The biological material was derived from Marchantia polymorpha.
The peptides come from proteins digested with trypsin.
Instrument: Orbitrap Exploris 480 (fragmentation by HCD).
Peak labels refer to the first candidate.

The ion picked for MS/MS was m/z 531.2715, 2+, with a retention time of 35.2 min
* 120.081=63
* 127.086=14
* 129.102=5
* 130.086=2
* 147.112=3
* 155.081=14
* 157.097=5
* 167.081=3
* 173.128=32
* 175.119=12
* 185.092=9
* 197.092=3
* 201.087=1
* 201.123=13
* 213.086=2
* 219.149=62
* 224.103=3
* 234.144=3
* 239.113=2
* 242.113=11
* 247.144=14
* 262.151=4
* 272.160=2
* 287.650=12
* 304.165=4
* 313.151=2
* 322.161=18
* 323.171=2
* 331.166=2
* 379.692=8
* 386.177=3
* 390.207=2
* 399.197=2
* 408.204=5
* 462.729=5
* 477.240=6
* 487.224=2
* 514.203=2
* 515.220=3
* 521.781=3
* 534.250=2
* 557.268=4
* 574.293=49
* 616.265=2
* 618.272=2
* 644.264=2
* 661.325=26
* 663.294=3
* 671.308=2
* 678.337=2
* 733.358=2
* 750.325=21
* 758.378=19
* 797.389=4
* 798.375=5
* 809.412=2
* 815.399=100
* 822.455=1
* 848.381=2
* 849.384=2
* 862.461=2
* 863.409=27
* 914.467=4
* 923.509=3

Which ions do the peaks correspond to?
y1 +R: 175.119
y2 +S: 262.151
y3 +Q: 390.207
y4 +S: 477.240
y5 +P: 574.293
y5++: 287.650
y6 +S: 661.325
y6++: 331.166
y7 +P: 758.378
y7++: 379.692
y8 +G: 815.399
y8++: 408.204
y9 +V: 914.467
b2 +FV: 247.144
b3 +G: 304.165
y5-NH3: 557.268
y6-H2O++: 322.161
y8-H2O: 797.389
y8-NH3: 798.375
y8-H2O++: 399.197
a2: 219.149
int GP-CO: 127.086
int VG-CO: 129.102
int GP: 155.081
int VG: 157.097
int PS-H2O: 167.081
int PS: 185.092
int GPS-H2O: 224.103
int GPS: 242.113
int PSQ: 313.151
Imm-F: 120.081

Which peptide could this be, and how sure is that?
FVGPSPSQSR - confident, 99%
Further peaks fit a co-eluting peptide: TVISEETER, charge 2, m/z 532.27; its peaks: b2 201.123, y4 534.250, y5 663.294, y6 750.325, y7 863.409